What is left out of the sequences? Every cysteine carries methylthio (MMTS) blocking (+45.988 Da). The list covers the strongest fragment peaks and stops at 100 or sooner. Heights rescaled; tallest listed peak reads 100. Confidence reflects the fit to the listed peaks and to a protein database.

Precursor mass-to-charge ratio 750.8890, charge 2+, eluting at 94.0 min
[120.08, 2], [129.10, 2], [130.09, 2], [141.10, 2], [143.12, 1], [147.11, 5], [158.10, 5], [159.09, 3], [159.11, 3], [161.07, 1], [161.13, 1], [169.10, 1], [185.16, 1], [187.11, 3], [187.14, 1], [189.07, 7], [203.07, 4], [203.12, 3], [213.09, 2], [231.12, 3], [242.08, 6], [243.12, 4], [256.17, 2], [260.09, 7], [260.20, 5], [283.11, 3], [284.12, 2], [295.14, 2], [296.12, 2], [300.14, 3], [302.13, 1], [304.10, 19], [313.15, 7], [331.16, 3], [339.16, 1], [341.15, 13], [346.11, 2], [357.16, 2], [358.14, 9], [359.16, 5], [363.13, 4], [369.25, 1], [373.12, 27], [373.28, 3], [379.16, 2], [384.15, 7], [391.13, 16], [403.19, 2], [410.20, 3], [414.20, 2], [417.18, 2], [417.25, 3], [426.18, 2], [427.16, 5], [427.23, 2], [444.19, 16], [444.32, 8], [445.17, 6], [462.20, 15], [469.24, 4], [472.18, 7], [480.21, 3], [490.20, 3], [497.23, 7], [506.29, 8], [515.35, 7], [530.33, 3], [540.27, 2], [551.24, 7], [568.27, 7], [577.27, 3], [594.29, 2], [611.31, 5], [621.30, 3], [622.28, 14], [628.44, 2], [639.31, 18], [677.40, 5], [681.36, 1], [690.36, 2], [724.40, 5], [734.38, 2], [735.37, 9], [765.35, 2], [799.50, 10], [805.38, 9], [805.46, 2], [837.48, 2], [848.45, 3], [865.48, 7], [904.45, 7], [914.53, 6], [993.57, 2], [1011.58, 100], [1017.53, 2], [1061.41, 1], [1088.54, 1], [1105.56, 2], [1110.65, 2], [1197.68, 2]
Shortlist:
#1 MGDSVPDGNLAAILK - 99%
Mods: none | Chemical formula: C64H109N17O22S | Error: -1.3 ppm | Share of listed intensity explained: 57% | Bond coverage: 12 of 14 | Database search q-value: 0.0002 | Residues the ladder does not order: M1-G2, G8-N9
Assigned peaks: y10 (1011.58), b4-18 (373.12), b3 (304.10), b4 (391.13), a5 (462.20), y8 (799.50), y4 (444.32), y10(2+) (506.29), b5-18 (472.18), internal PDGNLA (568.27), internal GDS (260.09), internal PDGNL (497.23), internal PDGN (384.15), b2 (189.07), y5 (515.35), y9 (914.53), internal GDS-18 (242.08), y1 (147.11), y2 (260.20), internal GDSV (359.16), a4 (363.13), internal DS (203.07), internal SV-28 (159.11), b5 (490.20), y3 (373.28), internal SV (187.11), internal DSV-18 (284.12), y10-18 (993.57), y1-18 (129.10), y11 (1110.65), internal PD (213.09), y6 (628.44), internal LAA (256.17), y1-17 (130.09), y12 (1197.68), a2 (161.07), internal SV-18 (169.10), internal DSV (302.13), internal LAAI (369.25)

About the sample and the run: Material from Marchantia polymorpha was analysed. Protein cleavage by trypsin. Acquisition details: instrument Orbitrap Exploris 480, fragmentation HCD.